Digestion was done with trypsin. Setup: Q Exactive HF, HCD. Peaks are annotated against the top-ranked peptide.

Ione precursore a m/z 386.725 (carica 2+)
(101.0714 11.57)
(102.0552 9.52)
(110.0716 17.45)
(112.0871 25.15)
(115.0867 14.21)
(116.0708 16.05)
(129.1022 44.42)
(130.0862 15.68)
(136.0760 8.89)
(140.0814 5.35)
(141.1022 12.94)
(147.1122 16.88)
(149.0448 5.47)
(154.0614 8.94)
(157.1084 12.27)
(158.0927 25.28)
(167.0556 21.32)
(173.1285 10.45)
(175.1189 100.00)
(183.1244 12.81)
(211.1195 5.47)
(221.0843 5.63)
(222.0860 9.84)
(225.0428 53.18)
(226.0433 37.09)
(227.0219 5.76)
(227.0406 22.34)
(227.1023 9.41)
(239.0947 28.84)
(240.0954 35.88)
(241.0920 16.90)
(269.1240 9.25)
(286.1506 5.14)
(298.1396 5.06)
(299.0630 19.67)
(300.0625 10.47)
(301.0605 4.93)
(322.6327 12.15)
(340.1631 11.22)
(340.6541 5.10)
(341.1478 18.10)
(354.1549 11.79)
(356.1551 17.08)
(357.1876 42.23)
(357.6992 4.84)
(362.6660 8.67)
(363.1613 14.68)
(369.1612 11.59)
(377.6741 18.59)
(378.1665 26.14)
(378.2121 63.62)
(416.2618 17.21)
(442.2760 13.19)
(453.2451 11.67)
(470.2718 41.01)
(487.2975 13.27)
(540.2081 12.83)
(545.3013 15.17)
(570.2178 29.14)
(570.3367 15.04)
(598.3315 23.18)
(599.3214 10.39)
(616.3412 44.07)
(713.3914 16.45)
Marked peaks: 102.0552 [immonium E], 112.0871 [immonium R-17], 157.1084 [y1-18], 158.0927 [y1-17], 175.1189 [y1], 211.1195 [b2-17], 286.1506 [y3-17], 340.1631 [b3-17], 357.1876 [b3], 378.2121 [precursor-17^2], 416.2618 [y4], 442.2760 [a4], 453.2451 [b4-17], 470.2718 [b4], 545.3013 [y5], 570.3367 [a6], 598.3315 [b6]
Peptide candidates:
  ARELGAR (medium, 75%)
  RAELGAR (very low, 10%)
  none of these (very low, 15%)
These differ by one swap of neighbours.
Precursor neutral mass: 771.435 Da